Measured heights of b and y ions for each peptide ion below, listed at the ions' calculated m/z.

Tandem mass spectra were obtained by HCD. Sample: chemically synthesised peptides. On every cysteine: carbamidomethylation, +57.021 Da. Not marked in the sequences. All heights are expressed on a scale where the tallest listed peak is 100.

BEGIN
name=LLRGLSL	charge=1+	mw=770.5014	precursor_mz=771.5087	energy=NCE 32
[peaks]
    658.425 [100] y6
    640.414 [7] b6
    553.382 [5] b5
    545.341 [8] y5
    383.277 [23] b3
    227.175 [8] b2
    219.134 [5] y2
END

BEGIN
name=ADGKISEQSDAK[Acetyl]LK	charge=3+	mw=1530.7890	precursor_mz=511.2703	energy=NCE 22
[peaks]
    916.437 [1] b9
    831.457 [7] y7
    829.405 [9] b8
    730.883 [47] y13++
    703.398 [69] y6
    701.346 [20] b7
    693.349 [1] b13++
    673.370 [100] y12++
    644.859 [9] y11++
    636.807 [3] b12++
    616.366 [34] y5
    580.812 [3] y10++
    572.304 [4] b6
    551.754 [2] b11++
    524.269 [1] y9++
    516.236 [8] b10++
    501.340 [19] y4
    485.272 [5] b5
    480.753 [2] y8++
    458.722 [11] b9++
    430.302 [8] y3
    416.232 [13] y7++
    415.206 [26] b8++
    372.188 [2] b4
    352.203 [12] y6++
    351.177 [5] b7++
    308.687 [2] y5++
    260.197 [5] y2
    187.071 [29] b2
    147.113 [5] y1
END

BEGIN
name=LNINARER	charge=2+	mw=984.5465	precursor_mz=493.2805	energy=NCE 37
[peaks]
    872.470 [8] y7
    811.442 [14] b7
    758.427 [14] y6
    682.399 [7] b6
    645.343 [19] y5
    531.300 [5] y4
    436.738 [48] y7++
    379.717 [29] y6++
    341.218 [5] b3
    323.175 [12] y5++
    304.162 [19] y2
    266.154 [7] y4++
    228.134 [100] b2
    175.119 [89] y1
END

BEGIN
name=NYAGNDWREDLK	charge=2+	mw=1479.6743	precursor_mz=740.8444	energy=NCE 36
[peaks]
    1221.492 [52] b10
    1203.575 [93] y10
    1132.538 [80] y9
    1075.517 [25] y8
    961.474 [16] y7
    846.447 [100] y6
    683.823 [6] y11++
    660.367 [12] y5
    602.291 [25] y10++
    566.773 [4] y9++
    504.266 [3] y4
    375.224 [4] y3
    349.151 [32] b3
    278.114 [71] b2
    260.197 [72] y2
    147.113 [51] y1
END

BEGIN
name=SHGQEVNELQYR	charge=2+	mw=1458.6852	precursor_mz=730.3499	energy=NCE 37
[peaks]
    1235.601 [76] y10
    1178.580 [12] y9
    1050.521 [20] y8
    921.479 [24] y7
    881.375 [2] b8
    822.410 [22] y6
    752.332 [2] b7
    708.367 [7] y5
    686.834 [7] y11++
    638.289 [3] b6
    579.325 [17] y4
    539.221 [7] b5
    466.241 [6] y3
    410.178 [7] b4
    338.182 [8] y2
    282.120 [20] b3
    225.098 [100] b2
    175.119 [15] y1
END

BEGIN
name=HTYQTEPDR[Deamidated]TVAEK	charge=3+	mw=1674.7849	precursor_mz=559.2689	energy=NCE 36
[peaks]
    916.473 [45] y8
    819.421 [13] y7
    760.326 [23] b6
    704.394 [10] y6
    631.283 [32] b5
    547.309 [71] y5
    530.236 [60] b4
    458.740 [35] y8++
    446.261 [34] y4
    402.177 [47] b3
    347.193 [52] y3
    316.145 [10] b5++
    276.155 [20] y2
    265.622 [13] b4++
    239.114 [100] b2
    147.113 [38] y1
END

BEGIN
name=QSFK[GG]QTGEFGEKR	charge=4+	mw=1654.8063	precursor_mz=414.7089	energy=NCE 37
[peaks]
    1051.517 [2] y9
    923.458 [8] y8
    822.410 [25] y7
    765.389 [12] y6
    636.346 [74] y5
    605.304 [2] b4
    584.275 [3] b9++
    526.262 [1] y9++
    489.278 [100] y4
    462.233 [10] y8++
    432.257 [14] y3
    411.709 [20] y7++
    383.198 [3] y6++
    318.677 [39] y5++
    303.214 [54] y2
    245.143 [10] y4++
    216.098 [3] b2
    175.119 [37] y1
END

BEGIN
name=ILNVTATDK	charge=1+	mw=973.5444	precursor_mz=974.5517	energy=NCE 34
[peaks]
    861.468 [11] y8
    828.446 [6] b8
    748.384 [29] y7
    713.419 [7] b7
    634.341 [23] y6
    612.372 [12] b6
    541.334 [12] b5
    535.272 [75] y5
    440.287 [25] b4
    434.225 [49] y4
    363.187 [39] y3
    341.218 [100] b3
    262.140 [18] y2
    227.175 [36] b2
    147.113 [10] y1
END

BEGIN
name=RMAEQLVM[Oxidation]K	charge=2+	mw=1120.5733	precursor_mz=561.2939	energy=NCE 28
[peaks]
    975.475 [21] b8
    828.440 [100] b7
    729.371 [52] b6
    634.359 [3] y5
    616.287 [25] b5
    506.301 [4] y4
    488.229 [11] b4
    414.723 [13] b7++
    393.217 [9] y3
    365.189 [14] b6++
    308.647 [4] b5++
    294.148 [58] y2
    147.113 [18] y1
END

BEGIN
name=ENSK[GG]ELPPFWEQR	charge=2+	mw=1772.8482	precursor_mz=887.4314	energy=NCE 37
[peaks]
    1443.738 [1] y10
    1201.600 [15] y9
    1072.557 [20] y8
    959.473 [100] y7
    862.421 [16] y6
    765.368 [4] y5
    702.305 [1] b5
    618.299 [5] y4
    480.240 [3] y7++
    432.220 [4] y3
    303.178 [11] y2
    244.093 [3] b2
    175.119 [4] y1
END